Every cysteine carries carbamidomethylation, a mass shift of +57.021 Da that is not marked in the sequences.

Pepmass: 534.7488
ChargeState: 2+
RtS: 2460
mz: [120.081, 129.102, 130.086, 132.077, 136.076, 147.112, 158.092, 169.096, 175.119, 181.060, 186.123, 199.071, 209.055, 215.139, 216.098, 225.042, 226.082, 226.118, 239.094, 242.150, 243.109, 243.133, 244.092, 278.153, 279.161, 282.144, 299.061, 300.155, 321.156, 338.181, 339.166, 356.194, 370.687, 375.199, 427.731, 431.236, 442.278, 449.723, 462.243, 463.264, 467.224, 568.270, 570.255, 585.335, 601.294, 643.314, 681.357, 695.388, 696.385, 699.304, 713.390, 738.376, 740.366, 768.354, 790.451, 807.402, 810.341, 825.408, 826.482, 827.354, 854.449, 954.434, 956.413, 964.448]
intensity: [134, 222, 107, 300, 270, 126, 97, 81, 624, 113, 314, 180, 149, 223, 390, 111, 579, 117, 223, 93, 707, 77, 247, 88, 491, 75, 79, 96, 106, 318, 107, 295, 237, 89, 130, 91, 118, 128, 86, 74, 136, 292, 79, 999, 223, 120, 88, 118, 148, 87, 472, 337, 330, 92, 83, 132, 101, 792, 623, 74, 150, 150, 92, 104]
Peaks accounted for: y1 +R at 175.119, y2 +Y at 338.181, y3 +E at 467.224, y4 +T at 568.270, y5 +L at 681.357, y6 +G at 738.376, y7 +S at 825.408, b2 +NE at 244.092, y1-17 at 158.092, y2-17 at 321.156, y7-18 at 807.402, b2-18 at 226.082, a2 at 216.098, immonium Y at 136.076
Top candidate: NESGLTEYR, high
Modified residues: none
Elemental formula: C44H69N13O18
Calculated mass: 1067.4884 Da
Backbone bonds with an ion: 7 of 8
Measured neutral mass: 1067.483 Da

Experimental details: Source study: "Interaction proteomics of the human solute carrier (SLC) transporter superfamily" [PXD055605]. The sample was obtained from Homo sapiens. The sample: strain: HEK 293 Jump In T-REx; material: cells; genotype: overexpression of strep-HA-tagged SLC15A3; treatment: doxycycline induction; dose: 1 µg/mL doxycycline; time: 24 h induction; medium: high-glucose DMEM with 10% FBS; extract: StrepTactin affinity purification. The protease here was trypsin. The mass spectrometer used was Q Exactive, with HCD as the fragmentation method.